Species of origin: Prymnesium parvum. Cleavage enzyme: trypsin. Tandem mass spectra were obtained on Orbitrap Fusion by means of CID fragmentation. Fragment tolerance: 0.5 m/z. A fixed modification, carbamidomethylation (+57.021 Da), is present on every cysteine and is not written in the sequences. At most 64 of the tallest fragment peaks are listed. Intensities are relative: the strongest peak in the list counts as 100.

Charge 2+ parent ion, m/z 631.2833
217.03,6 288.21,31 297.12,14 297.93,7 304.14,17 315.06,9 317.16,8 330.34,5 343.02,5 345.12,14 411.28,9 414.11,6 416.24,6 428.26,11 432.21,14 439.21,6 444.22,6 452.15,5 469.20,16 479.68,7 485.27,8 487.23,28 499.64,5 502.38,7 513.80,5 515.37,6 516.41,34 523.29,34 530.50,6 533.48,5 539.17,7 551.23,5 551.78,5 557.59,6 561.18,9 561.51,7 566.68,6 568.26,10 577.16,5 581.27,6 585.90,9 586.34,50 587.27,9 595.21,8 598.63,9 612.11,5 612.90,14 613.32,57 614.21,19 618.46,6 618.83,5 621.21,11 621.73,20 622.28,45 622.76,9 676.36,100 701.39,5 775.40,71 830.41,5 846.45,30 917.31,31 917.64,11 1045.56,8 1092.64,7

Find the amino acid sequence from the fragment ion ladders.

The precursor ion (m/z 631.2833, charge 2+) has a neutral mass of 1260.552 Da.

y fragments, read from the C-terminus, starting with one water and one proton (19.018):
y2 304.14: +285.12 = tentatively E + R, or V + W, order unknown
y3 432.21: +128.07 = K/Q
y4 561.18: +128.97 = E
y5 676.36: +115.18 = D
y6 775.40: +99.04 = V
y7 846.45: +71.05 = A
y8 917.31: +70.86 = A
y9 1045.56: +128.25 = K/Q
Last y -> MH+ (whole peptide): 216.00 = tentatively D + T, or E + S, order unknown

Take a proton (1.007) as the start and read the b series from the N-terminus:
b2 217.03: +216.02 = tentatively D + T, or E + S, order unknown
b3 345.12: +128.09 = K/Q
b4 416.24: +71.12 = A
b5 487.23: +70.99 = A
b6 586.34: +99.11 = V
b7 701.39: +115.05 = D
b8 830.41: +129.02 = E
Gap from the last b ion to MH+ - H2O: 413.14 = an unresolved gap

From these steps alone: [216.02](K/Q)AAVDE(K/Q)[285.12].

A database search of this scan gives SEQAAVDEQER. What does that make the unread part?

216.02 = SE (calculated 216.075)
285.12 = ER (calculated 285.144)
Peptide mass: 1260.558 Da (calculated).

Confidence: secure, 99%
Peaks accounted for:
676.36	y5
775.40	y6
586.34	b6
622.28	p-H2O^2+
523.29	y9^2+
917.31	y8
846.45	y7
487.23	b5
304.14	y2
469.20	b5-H2O
432.21	y3
345.12	b3
568.26	b6-H2O
561.18	y4
587.27	b6 isotope
1045.56	y9
317.16	a3
416.24	b4
217.03	b2
701.39	b7
830.41	b8